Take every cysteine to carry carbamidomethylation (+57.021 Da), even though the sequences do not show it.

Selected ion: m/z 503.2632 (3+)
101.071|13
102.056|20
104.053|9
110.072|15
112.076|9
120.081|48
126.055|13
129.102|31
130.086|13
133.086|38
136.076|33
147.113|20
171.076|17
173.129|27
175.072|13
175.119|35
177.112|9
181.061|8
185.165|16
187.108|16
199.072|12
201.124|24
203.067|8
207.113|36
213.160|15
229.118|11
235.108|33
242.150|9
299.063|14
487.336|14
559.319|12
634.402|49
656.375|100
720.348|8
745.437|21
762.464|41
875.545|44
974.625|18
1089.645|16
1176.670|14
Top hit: ESDSDVLQFALKR - high
Mods: none; Chemical formula: C65H106N18O23; Theoretical neutral mass: 1506.7678 Da; Mass error: -0.0 ppm; Intensity explained: 38%; Protein match: Proteasome regulatory non-ATP-ase subunit 2 (Tb11.01.0960, Q384A6); Residues: 17-29; Precursor neutral mass: 1506.768 Da; Order not fixed by the main ion series: E1-D3, A10-K12
Assignments:
634.40 → y5
120.08 → Imm-F
875.55 → y7
762.46 → y6
175.12 → y1
745.44 → y6-NH3
102.06 → a1
974.63 → y8
1089.65 → y9
487.34 → y4
1176.67 → y10
101.07 → Imm-Q
199.07 → b2-H2O

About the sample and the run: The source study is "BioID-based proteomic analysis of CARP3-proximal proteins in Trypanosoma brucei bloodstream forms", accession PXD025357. Organism(s): Trypanosoma brucei. Conditions of this sample: material: cells; time: bloodstream form. Digestion enzyme: trypsin. What were the spectra measured on? Q Exactive. Fragment peaks have been charge-reduced to 1+ wherever their charge could be determined.